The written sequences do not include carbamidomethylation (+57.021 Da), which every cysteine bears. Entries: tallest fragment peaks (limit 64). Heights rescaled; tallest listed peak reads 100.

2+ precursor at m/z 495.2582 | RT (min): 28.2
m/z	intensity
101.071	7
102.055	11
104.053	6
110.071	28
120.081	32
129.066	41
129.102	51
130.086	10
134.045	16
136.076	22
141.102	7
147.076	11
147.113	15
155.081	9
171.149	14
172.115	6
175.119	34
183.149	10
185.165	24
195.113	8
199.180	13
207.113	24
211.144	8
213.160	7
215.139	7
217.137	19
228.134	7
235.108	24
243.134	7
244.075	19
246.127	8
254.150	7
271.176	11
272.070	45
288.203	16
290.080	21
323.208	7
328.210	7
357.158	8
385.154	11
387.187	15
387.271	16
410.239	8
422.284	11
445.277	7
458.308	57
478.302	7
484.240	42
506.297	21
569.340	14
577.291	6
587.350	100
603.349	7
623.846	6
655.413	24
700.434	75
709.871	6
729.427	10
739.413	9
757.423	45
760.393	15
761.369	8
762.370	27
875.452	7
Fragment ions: 102.055 -> a(1), 175.119 -> y(1), 271.176 -> y(2)-NH3, 272.070 -> b(2)-H2O, 288.203 -> y(2), 290.080 -> b(2), 385.154 -> b(3)-H2O, 387.271 -> y(3), 458.308 -> y(4), 569.340 -> y(5)-H2O, 587.350 -> y(5), 700.434 -> y(6)
Likeliest peptide: ECIEAVIR
Confidence: 0.99
Mods: only the fixed ones; Elemental formula: C41H72N12O14S; Precursor mass error: +0.7 ppm; Matched intensity: 35%; Bond coverage: 6 of 7; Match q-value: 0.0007; Precursor neutral mass: 988.502 Da; Residues whose order the peaks leave open: E1-C2

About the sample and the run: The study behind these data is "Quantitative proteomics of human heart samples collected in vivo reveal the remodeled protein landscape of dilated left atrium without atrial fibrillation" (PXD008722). The sample derives from Homo sapiens. Sample details: material: right atrium biopsy; clinical group: mitral valve regurgitation; fraction: 6. Digest: trypsin. Fragmentation: HCD; instrument: Q Exactive.